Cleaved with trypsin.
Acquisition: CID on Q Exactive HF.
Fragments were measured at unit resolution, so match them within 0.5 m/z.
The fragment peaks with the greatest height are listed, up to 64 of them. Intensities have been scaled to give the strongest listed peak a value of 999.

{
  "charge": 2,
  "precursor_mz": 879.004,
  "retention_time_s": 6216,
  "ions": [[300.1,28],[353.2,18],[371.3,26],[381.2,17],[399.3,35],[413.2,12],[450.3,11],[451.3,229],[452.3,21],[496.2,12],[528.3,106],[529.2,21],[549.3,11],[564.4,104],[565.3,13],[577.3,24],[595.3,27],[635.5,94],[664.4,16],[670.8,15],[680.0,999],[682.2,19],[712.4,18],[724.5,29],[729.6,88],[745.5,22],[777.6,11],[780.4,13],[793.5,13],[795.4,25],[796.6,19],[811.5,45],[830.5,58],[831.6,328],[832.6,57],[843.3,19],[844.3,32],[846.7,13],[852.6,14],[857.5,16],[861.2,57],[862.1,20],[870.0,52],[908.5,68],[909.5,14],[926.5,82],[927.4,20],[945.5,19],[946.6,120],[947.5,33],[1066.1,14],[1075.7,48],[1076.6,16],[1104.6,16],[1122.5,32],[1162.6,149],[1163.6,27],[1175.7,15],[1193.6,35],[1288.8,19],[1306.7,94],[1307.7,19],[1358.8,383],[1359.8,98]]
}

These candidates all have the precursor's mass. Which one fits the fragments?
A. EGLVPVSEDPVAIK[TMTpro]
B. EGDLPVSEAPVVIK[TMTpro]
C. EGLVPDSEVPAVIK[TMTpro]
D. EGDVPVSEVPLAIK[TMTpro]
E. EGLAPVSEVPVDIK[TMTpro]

The peptide is EGLVPVSEDPVAIK[TMTpro] (A).

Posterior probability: 0.99
Ion assignments: {"451.3": "y1", "564.4": "y2", "635.5": "y3", "831.6": "y5", "946.6": "y6", "1075.7": "y7", "1162.6": "y8", "1358.8": "y10", "680.0": "y10²⁺", "729.6": "y11²⁺", "300.1": "b3", "399.3": "b4", "595.3": "b6", "811.5": "b8", "926.5": "b9", "1122.5": "b11", "1193.6": "b12", "1306.7": "b13", "577.3": "b6-H2O", "908.5": "b9-H2O", "371.3": "a4", "870.0": "precursor-H2O²⁺", "452.3": "y1 M+1", "565.3": "y2 M+1", "832.6": "y5 M+1", "909.5": "b9-H2O M+1", "927.4": "b9 M+1", "947.5": "y6 M+1", "1076.6": "y7 M+1", "1163.6": "y8 M+1", "1307.7": "b13 M+1", "1359.8": "y10 M+1"}